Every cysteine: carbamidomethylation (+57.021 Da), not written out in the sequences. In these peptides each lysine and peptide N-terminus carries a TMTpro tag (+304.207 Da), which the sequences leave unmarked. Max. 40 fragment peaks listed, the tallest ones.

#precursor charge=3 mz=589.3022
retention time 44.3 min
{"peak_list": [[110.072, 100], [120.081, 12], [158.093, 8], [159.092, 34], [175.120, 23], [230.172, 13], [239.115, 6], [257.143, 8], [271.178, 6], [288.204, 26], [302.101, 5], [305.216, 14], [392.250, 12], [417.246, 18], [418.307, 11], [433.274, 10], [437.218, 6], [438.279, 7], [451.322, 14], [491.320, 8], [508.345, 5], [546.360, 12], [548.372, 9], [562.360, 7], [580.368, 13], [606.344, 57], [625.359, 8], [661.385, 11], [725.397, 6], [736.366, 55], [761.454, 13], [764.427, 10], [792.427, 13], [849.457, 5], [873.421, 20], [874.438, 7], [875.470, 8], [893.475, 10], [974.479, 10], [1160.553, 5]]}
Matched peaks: y1 (175.120); y2 (288.204); y3 (417.246); y6 (736.366); y7 (873.421); y7 2+ (437.218); y8 (974.479); y9 (1160.553); b1 (392.250); b2 (491.320); b3 (606.344); b4 (792.427); b5 (893.475); y1-NH3 (158.093); y2-NH3 (271.178); b5-H2O (875.470); a4 (764.427); internal TH (239.115); internal GDE (302.101); imm H (110.072); imm F (120.081); imm W (159.092); whole tag (305.216)
Peptide candidates: {"SVDWTHFGDELR": 0.99}
Mods: only the fixed ones; Formula: C73[13C]7H117N19[15N]2O24; Intensity explained: 75%; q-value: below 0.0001; Protein: Isoform 3 of Hamartin (Tsc1, Q9EP53-3); Precursor neutral mass: 1764.885 Da; Residues whose order the peaks leave open: F7-D9

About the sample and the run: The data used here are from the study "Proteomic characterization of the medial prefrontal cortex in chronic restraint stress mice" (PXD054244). Sampled organism(s): Mus musculus. Protease: trypsin. Tandem mass spectra were obtained on Orbitrap Fusion Lumos.